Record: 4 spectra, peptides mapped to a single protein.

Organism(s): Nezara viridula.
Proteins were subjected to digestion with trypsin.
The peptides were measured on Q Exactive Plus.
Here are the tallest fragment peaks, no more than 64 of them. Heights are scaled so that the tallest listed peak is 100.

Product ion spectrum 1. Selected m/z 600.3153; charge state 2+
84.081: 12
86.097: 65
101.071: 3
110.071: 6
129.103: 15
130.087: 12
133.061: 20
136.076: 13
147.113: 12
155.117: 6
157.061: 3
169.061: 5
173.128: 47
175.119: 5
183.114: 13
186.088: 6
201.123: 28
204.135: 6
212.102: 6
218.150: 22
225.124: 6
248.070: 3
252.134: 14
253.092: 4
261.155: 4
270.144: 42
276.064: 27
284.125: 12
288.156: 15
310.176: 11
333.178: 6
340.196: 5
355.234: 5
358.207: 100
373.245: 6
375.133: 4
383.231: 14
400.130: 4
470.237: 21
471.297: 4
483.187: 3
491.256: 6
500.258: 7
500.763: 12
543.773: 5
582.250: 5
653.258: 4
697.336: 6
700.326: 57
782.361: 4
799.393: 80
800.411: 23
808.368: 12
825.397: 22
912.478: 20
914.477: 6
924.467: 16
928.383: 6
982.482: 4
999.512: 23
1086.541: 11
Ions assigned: [(84.081, "immonium K-NH3"), (86.097, "immonium L/I"), (110.071, "immonium H"), (129.103, "y1-H2O"), (130.087, "y1-NH3"), (147.113, "y1"), (173.128, "a2"), (183.114, "b2-H2O"), (201.123, "b2"), (218.150, "y2"), (253.092, "int HD"), (270.144, "b3-H2O"), (288.156, "b3"), (333.178, "y3"), (383.231, "b4-H2O"), (470.237, "y4"), (491.256, "y9-H2O++"), (500.258, "y9++"), (543.773, "y10++"), (582.250, "y5-NH3"), (700.326, "y6"), (782.361, "y7-NH3"), (799.393, "y7"), (912.478, "y8"), (982.482, "b9"), (999.512, "y9"), (1086.541, "y10")]
Interpretation: LSSIVTEHDAK
Confidence in the match: firm, 99%

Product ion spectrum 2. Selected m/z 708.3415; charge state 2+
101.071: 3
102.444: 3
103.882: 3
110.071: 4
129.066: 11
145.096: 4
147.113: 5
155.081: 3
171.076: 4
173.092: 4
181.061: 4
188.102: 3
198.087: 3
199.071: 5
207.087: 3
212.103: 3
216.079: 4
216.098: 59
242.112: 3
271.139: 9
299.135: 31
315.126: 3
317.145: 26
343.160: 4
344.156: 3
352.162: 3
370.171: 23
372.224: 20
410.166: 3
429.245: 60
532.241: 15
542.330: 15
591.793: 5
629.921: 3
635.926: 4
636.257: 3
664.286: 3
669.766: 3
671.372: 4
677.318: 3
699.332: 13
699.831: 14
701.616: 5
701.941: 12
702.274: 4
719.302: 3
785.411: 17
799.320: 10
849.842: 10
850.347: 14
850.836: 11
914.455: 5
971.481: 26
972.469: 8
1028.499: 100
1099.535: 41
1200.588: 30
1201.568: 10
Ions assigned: [(101.071, "immonium Q"), (129.066, "int AG"), (145.096, "int TA-CO"), (147.113, "y1"), (155.081, "int GP"), (173.092, "int TA"), (188.102, "a2"), (198.087, "b2-H2O"), (199.071, "b2-NH3"), (216.098, "b2"), (299.135, "b3-H2O"), (317.145, "b3"), (344.156, "int NTAG"), (370.171, "b4-H2O"), (372.224, "y3"), (429.245, "y4"), (542.330, "y5"), (591.793, "y12-H2O++"), (671.372, "y6"), (699.332, "prec-H2O++"), (699.831, "prec-NH3++"), (785.411, "y7"), (914.455, "y8"), (971.481, "y9"), (1028.499, "y10"), (1099.535, "y11"), (1200.588, "y12")]
Interpretation: TNTAGGENEIGPQK
Confidence in the match: firm, 99%

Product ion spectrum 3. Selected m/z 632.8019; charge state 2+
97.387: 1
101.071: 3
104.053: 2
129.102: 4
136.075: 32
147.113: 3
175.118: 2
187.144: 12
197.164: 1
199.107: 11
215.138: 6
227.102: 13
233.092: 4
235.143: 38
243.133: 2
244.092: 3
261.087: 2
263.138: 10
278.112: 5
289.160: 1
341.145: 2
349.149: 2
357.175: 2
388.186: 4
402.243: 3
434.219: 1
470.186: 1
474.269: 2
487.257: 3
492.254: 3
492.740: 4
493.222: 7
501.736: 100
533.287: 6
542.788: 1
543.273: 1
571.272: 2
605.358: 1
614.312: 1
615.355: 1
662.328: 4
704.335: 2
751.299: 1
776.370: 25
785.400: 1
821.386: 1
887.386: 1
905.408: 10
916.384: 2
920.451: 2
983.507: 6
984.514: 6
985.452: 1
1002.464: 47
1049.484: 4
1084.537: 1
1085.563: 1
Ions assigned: [(104.053, "immonium M"), (136.075, "immonium Y"), (175.118, "y1"), (199.107, "int PE-CO"), (227.102, "int PE"), (235.143, "a2"), (244.092, "int EN"), (263.138, "b2"), (289.160, "y2"), (341.145, "int PEN"), (402.243, "y3"), (470.186, "int PENE"), (493.222, "y8-NH3++"), (501.736, "y8++"), (533.287, "y4"), (662.328, "y5"), (776.370, "y6"), (905.408, "y7"), (1002.464, "y8")]
Interpretation: YVPENEMLNR
Confidence in the match: firm, 99%

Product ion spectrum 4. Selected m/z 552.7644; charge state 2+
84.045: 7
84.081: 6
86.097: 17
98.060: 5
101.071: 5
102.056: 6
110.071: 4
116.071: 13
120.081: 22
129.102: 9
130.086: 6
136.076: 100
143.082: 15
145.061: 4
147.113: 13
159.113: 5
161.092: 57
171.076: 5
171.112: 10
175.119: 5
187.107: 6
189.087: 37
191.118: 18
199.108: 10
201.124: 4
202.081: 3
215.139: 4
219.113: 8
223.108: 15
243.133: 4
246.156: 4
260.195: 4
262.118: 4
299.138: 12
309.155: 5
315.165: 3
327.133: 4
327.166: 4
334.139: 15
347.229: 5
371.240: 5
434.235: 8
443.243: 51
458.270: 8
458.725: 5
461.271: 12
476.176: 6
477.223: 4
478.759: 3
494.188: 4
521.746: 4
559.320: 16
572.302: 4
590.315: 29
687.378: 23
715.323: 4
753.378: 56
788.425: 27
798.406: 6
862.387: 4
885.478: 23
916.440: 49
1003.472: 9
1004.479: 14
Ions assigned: [(84.045, "immonium E-H2O"), (84.081, "immonium K-NH3"), (86.097, "immonium L/I"), (102.056, "immonium E"), (129.102, "y1-H2O"), (130.086, "y1-NH3"), (136.076, "immonium Y"), (147.113, "y1"), (161.092, "a2"), (171.076, "b2-H2O"), (189.087, "b2"), (201.124, "int SI"), (202.081, "int NS"), (260.195, "y2"), (299.138, "int YY-CO"), (315.165, "int NSI"), (327.133, "int YY"), (334.139, "b3-H2O"), (347.229, "y3"), (458.725, "y7++"), (461.271, "y4"), (494.188, "int YENS"), (572.302, "y5-H2O"), (590.315, "y5"), (753.378, "y6"), (916.440, "y7"), (1003.472, "y8")]
Interpretation: TSYYENSIK
Confidence in the match: firm, 99%

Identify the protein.
Tyrosine--tRNA ligase (NEZAVI_LOCUS1109, A0A9P0GVV7).

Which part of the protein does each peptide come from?
TSYYENSIK (96-104), LSSIVTEHDAK (138-148), TNTAGGENEIGPQK (354-367), YVPENEMLNR (409-418).

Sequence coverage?
Coverage by residue: 44 of 532 (8%).